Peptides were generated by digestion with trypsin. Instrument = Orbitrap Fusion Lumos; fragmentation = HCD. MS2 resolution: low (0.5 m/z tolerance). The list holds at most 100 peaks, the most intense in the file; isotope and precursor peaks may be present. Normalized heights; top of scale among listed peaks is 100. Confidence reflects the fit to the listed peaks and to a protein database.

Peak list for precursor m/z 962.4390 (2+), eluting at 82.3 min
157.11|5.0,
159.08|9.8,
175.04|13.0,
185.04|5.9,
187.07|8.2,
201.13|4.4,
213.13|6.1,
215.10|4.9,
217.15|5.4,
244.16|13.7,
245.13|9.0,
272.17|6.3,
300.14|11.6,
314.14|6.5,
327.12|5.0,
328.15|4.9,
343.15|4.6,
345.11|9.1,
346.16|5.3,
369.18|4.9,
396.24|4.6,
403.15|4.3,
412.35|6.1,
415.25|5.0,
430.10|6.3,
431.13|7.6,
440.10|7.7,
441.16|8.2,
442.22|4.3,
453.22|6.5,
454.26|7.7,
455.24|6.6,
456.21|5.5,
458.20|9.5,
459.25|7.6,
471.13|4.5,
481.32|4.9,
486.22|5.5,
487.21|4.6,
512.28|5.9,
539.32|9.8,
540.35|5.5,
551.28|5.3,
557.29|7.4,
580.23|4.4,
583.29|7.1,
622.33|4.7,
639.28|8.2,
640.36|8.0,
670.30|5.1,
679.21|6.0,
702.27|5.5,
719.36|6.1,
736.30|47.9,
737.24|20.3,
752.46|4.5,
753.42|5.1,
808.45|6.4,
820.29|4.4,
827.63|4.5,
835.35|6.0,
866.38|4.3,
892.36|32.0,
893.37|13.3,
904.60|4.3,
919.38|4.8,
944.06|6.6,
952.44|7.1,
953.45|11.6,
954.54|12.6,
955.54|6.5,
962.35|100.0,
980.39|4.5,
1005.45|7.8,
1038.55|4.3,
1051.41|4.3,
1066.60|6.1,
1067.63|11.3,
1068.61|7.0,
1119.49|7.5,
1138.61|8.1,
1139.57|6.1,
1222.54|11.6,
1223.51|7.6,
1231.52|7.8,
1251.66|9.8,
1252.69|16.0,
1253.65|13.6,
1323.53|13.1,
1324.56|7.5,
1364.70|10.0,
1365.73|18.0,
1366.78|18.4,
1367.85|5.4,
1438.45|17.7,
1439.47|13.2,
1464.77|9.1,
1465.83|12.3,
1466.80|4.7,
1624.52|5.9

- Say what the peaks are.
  {"175.04": "y1", "187.07": "b2", "272.17": "a3", "300.14": "b3", "453.22": "y3", "458.20": "a4", "486.22": "b4", "639.28": "y4", "702.27": "b6", "736.30": "y5", "737.24": "y5 isotope", "835.35": "y6", "892.36": "y7", "893.37": "y7 isotope", "919.38": "b8", "953.45": "precursor-H2O^2+", "1005.45": "y8", "1119.49": "y9", "1222.54": "y10", "1223.51": "y10 isotope", "1323.53": "y11", "1324.56": "y11 isotope", "1438.45": "y12", "1439.47": "y12 isotope", "1624.52": "y13"}

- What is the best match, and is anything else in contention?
  #1 GELWDTCNIGVPWYDR (99%)

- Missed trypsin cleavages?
  Missed cleavages: none.

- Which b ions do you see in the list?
  b2, b3, b4, b6 and b8.